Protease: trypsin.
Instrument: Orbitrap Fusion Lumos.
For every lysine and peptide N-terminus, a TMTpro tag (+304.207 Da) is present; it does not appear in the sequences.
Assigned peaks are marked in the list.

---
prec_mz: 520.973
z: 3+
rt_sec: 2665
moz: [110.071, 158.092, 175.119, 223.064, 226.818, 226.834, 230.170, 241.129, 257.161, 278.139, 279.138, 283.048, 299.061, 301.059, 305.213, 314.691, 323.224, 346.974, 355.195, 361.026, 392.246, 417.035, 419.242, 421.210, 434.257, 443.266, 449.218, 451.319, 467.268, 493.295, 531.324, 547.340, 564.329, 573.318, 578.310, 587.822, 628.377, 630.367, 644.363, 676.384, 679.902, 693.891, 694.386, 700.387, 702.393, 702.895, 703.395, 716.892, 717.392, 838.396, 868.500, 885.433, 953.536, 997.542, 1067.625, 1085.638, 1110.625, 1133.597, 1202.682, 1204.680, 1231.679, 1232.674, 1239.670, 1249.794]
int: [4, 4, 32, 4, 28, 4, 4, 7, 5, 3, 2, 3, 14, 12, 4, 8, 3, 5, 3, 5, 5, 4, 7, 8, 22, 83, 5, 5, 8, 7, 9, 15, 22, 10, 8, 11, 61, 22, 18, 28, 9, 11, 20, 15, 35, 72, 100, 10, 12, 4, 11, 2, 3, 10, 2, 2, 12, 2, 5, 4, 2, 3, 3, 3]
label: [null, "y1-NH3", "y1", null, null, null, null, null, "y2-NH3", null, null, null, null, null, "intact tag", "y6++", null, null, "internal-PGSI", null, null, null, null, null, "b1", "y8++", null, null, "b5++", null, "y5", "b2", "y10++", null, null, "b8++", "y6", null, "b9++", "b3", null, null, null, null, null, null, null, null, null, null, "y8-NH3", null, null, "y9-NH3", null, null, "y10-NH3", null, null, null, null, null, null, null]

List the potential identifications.
EIETRPGSIVR (99%)

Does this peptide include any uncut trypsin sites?
Count: 0.

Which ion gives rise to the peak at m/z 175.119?
m/z 175.119, ion y1, the last residue (R), charge 1+.